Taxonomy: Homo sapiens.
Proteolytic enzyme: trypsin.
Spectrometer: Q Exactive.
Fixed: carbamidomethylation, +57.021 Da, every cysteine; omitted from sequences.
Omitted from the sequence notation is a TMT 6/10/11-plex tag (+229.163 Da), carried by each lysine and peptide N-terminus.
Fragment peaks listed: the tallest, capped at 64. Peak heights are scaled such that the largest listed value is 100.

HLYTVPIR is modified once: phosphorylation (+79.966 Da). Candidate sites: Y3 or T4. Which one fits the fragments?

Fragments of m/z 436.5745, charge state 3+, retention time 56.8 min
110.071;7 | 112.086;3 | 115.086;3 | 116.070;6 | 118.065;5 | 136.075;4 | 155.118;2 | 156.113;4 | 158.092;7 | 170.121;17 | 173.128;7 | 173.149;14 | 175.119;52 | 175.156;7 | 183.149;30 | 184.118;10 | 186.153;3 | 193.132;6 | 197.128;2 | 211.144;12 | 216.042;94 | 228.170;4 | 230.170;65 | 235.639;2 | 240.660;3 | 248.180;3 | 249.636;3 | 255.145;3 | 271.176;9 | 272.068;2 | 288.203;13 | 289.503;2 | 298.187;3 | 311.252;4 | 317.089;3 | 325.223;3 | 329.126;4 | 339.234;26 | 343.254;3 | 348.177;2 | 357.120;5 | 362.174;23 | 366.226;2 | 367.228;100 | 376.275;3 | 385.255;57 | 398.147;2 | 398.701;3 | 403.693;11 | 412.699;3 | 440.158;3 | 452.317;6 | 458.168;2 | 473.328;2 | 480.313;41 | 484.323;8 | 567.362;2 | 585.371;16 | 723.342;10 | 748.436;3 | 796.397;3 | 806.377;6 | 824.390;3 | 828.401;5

Compatible with b3^2 at 362.174, y5 at 585.371 and b3 at 723.342: Y3. Not compatible: T4. With the modification at Y3, the peptide reads HLY(ph)TVPIR.

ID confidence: high, 99%
Interpreted peaks: 175.119 is y1, 288.203 is y2, 385.255 is y3, 193.132 is y3^2, 484.323 is y4, 585.371 is y5, 828.401 is y6, 367.228 is b1, 184.118 is b1^2, 480.313 is b2, 240.660 is b2^2, 723.342 is b3, 362.174 is b3^2, 824.390 is b4, 412.699 is b4^2, 158.092 is y1-NH3, 271.176 is y2-NH3, 567.362 is y5-H2O, 806.377 is b4-H2O, 403.693 is b4-H2O^2, 339.234 is a1, 452.317 is a2, 796.397 is a4, 183.149 is int(PI-CO), 197.128 is int(VP), 211.144 is int(PI), 329.126 is int(LY(ph)-CO), 357.120 is int(LY(ph)), 440.158 is int(LY(ph)T-H2O), 458.168 is int(LY(ph)T), 110.071 is imm. H, 112.086 is imm. R-NH3, 136.075 is imm. Y, 216.042 is imm. Y(ph), 230.170 is intact tag